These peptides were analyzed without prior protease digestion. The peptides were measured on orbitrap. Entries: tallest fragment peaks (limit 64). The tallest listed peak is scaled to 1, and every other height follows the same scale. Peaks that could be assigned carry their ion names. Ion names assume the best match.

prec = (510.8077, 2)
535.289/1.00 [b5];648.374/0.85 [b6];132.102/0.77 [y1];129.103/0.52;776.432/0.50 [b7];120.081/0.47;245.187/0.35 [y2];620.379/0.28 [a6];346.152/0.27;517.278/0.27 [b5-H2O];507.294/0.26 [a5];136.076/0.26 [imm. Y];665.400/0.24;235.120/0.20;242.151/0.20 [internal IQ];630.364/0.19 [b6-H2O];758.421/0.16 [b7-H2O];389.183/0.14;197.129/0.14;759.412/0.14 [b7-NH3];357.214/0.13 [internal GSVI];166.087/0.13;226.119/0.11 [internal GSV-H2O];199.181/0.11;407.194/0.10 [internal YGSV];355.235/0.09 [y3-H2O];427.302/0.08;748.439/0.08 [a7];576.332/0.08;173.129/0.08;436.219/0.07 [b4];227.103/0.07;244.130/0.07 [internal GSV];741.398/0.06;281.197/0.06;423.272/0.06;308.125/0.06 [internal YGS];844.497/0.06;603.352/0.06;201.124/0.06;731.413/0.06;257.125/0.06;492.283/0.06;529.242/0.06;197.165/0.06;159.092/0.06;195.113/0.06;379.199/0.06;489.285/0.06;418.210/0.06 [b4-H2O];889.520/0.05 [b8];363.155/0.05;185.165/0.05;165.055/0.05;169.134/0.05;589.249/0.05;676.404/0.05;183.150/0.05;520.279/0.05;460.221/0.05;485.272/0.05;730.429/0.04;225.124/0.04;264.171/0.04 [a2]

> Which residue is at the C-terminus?
L/I = leucine or isoleucine.

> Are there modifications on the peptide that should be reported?
None.

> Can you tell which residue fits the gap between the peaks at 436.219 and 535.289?
Measured gap 99.070 versus residue mass 99.068: a match to valine (V).

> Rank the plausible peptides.
KYGSVIQLL (99%)

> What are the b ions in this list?
b4, b5, b6, b7 and b8.

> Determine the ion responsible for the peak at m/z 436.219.
The identity of the m/z 436.219 peak is b4: the first 4 residues (KYGS), charge 1+.

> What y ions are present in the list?
y1 and y2.